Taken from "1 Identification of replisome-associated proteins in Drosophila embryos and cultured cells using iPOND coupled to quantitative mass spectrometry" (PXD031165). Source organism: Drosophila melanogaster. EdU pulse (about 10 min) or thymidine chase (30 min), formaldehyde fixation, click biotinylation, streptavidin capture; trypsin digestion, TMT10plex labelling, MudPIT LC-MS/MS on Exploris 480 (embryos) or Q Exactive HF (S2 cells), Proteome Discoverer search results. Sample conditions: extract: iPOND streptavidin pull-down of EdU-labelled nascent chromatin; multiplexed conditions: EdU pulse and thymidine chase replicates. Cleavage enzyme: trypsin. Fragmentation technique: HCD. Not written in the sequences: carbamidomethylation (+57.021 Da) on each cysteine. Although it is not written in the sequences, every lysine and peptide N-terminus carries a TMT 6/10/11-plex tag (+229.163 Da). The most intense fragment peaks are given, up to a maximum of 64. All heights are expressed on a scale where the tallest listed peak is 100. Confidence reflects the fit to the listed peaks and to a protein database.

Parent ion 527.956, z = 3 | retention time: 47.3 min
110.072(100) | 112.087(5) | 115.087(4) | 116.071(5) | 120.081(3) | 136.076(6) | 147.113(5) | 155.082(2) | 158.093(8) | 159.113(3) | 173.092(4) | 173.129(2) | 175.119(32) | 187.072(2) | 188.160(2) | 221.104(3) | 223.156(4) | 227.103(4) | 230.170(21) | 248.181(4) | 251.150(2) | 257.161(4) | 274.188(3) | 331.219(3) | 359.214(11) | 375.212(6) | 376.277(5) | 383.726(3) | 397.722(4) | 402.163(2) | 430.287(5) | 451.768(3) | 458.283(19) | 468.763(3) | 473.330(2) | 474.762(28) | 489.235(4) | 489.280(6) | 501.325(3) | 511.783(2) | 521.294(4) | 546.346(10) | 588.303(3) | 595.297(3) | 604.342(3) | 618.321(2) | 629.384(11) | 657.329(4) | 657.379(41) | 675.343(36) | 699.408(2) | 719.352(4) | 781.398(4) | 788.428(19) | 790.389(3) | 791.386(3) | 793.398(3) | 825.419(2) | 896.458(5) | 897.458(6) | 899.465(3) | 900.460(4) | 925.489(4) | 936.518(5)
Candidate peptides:
1) EVAQHLGENTVR (99%)
Modified residues: only the fixed ones; Elemental formula: C64[13C]4H113N20[15N]O22; Theoretical neutral mass: 1580.8474 Da; Intensity explained: 67%; Bond coverage: 9 of 11; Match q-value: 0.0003; Observed mass: 1580.846 Da; Peptide ends: one end was not made by the enzyme
Explained peaks:
m/z 110.072: imm. H
m/z 112.087: imm. R-NH3
m/z 158.093: y(1)-NH3
m/z 175.119: y(1)
m/z 187.072: internal-GE
m/z 223.156: internal-HL-CO
m/z 230.170: intact tag
m/z 251.150: internal-HL
m/z 257.161: y(2)-NH3
m/z 274.188: y(2)
m/z 331.219: a(1)
m/z 359.214: b(1)
m/z 397.722: b(5)^2+
m/z 402.163: internal-GENT
m/z 430.287: a(2)
m/z 458.283: b(2)
m/z 489.280: y(4)
m/z 501.325: a(3)
m/z 618.321: y(5)
m/z 629.384: a(4)
m/z 657.329: y(6)-H2O
m/z 657.379: b(4)
m/z 675.343: y(6)
m/z 788.428: y(7)
m/z 925.489: y(8)